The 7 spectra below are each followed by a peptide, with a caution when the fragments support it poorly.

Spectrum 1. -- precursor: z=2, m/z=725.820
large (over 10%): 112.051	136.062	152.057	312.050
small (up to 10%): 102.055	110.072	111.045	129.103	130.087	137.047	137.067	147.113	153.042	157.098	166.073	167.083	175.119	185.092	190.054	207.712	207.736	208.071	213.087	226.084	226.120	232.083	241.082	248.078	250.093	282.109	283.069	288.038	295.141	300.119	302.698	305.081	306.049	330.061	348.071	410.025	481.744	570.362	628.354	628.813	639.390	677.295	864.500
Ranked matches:
1. (ac)-M(ox)DPSPQS(ph)PPTKK: 0.85
Protein's organism: Neurospora crassa; Residues the ladder does not order: P3-S4, P5-S7, P8-K11
Identified fragments: y1-H2O (129.103); y1-NH3 (130.087); y1 (147.113); b1 (190.054); b2-CH4SO (241.082); b2 (305.081); y8²⁺ (481.744); y5 (570.362); y6-H3PO4 (639.390); y8-H3PO4 (864.500)

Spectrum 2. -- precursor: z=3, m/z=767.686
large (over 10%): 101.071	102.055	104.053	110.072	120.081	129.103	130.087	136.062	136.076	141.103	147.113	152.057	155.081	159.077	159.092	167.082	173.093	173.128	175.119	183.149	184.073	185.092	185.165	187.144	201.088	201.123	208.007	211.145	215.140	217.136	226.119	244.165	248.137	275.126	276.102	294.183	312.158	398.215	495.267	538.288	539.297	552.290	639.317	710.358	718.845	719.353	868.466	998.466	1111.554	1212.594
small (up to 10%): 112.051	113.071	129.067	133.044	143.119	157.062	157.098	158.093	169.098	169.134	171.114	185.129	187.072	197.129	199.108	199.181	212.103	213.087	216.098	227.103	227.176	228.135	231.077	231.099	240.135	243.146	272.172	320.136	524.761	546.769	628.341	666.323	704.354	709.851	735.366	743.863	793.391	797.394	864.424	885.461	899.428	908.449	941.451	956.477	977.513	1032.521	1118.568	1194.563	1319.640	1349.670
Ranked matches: unidentified

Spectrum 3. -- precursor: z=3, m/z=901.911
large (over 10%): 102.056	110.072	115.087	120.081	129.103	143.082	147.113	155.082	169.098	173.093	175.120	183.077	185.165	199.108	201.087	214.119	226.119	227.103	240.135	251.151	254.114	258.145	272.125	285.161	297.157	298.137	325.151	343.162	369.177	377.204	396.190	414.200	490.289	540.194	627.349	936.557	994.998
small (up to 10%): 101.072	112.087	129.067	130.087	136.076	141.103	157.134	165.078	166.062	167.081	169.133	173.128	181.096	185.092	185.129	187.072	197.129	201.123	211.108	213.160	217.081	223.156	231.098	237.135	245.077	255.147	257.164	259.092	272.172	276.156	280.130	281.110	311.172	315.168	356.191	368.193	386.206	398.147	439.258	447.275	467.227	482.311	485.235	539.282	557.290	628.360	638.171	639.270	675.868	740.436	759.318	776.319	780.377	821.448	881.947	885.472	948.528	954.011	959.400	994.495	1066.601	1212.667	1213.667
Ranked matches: unknown

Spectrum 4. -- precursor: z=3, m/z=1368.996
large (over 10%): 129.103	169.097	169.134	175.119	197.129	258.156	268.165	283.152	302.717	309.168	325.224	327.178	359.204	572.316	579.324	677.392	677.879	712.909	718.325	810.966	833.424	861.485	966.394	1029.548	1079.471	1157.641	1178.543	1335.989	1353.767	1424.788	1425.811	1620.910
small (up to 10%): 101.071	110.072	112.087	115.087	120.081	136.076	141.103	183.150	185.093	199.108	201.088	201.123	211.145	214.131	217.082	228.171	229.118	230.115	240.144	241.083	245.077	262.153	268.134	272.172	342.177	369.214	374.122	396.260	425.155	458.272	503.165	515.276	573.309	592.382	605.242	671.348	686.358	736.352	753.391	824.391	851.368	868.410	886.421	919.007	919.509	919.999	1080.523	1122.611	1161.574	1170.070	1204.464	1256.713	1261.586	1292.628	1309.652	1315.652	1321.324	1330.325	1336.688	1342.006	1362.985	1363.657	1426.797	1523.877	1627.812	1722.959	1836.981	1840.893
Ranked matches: no confident match

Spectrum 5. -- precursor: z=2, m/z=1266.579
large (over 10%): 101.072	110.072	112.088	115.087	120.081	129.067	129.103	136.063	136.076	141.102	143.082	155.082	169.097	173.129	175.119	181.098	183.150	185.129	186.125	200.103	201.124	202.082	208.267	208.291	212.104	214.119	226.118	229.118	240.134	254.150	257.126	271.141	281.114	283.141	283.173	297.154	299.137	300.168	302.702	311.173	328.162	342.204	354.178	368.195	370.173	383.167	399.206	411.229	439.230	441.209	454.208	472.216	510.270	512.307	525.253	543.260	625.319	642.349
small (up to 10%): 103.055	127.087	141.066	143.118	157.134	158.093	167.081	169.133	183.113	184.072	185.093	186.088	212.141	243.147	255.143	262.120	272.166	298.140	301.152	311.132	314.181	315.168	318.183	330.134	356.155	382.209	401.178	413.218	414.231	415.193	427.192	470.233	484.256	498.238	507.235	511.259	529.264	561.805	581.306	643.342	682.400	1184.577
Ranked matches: not identified

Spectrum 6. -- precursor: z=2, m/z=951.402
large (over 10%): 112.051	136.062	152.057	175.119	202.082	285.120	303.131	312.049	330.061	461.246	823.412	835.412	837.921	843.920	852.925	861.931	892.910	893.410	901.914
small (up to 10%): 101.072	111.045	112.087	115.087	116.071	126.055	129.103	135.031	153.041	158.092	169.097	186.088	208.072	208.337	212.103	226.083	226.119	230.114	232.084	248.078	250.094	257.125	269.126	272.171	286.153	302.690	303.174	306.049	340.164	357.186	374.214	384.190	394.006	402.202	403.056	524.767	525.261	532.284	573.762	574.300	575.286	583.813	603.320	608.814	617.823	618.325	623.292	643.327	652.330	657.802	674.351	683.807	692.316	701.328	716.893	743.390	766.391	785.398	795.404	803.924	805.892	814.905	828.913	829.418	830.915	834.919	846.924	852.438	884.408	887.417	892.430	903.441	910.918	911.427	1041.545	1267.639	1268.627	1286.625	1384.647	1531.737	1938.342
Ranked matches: unassigned

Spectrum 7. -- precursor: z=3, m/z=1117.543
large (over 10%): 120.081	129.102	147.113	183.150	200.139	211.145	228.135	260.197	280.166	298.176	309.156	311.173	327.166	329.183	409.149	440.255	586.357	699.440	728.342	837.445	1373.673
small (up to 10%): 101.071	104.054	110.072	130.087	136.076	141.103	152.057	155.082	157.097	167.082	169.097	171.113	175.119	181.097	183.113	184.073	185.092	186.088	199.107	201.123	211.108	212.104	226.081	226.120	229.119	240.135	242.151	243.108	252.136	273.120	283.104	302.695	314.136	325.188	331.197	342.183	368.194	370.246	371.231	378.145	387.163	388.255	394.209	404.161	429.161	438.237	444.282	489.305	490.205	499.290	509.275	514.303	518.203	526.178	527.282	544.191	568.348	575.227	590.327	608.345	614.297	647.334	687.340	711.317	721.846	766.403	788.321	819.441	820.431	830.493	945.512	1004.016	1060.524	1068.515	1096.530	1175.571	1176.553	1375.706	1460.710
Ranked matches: unknown

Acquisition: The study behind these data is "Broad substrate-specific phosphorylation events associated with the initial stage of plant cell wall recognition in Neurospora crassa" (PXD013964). This sample is of Neurospora crassa origin. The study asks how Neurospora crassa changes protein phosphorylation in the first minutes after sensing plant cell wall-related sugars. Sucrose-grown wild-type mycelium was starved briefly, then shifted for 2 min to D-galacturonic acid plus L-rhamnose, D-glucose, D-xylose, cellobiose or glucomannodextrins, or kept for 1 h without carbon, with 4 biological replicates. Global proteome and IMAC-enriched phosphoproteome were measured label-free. Peptides were generated by digestion with trypsin. Mass spectrometer: Q Exactive.